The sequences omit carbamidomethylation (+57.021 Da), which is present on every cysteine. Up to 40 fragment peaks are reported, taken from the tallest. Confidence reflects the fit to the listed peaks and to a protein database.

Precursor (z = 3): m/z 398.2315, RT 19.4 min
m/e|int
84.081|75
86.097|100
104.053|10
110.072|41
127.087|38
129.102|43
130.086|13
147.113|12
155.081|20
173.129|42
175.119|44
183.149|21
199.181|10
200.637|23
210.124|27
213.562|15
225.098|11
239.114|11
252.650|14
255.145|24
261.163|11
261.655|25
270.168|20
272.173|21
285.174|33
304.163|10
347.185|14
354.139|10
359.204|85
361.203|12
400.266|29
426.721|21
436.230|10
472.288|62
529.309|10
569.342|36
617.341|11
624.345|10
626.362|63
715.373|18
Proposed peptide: KTHSIGPISPR
Chance of being right: 0.99
Other contenders: none
Elemental formula: C52H89N17O15
Calculated mass: 1191.6724 Da
Error: +0.2 ppm
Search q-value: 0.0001
Protein match: Bleomycin hydrolase (DPMN_015176, A0A9D4ND52)
Location: 252-262
Species: Dreissena polymorpha
Observed mass: 1191.673 Da
Stretches of unproven order: K1-I5
Fragment matches:
86.097 L/I immonium
359.204 y3
84.081 K-NH3 immonium
626.362 y6
472.288 y4
175.119 y1
110.072 H immonium
127.087 internal GP-CO
569.342 y5
285.174 y5 2+
255.145 y2-NH3
272.173 y2
155.081 internal GP
361.203 b7 2+
225.098 internal HS
239.114 internal TH
304.163 b6-NH3 2+
436.230 b4-H2O
624.345 b6

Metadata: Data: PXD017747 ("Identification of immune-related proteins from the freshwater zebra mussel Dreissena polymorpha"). The biological material was derived from Dreissena polymorpha. The proteins had been digested by trypsin. Mass spectrometer used: Q Exactive HF.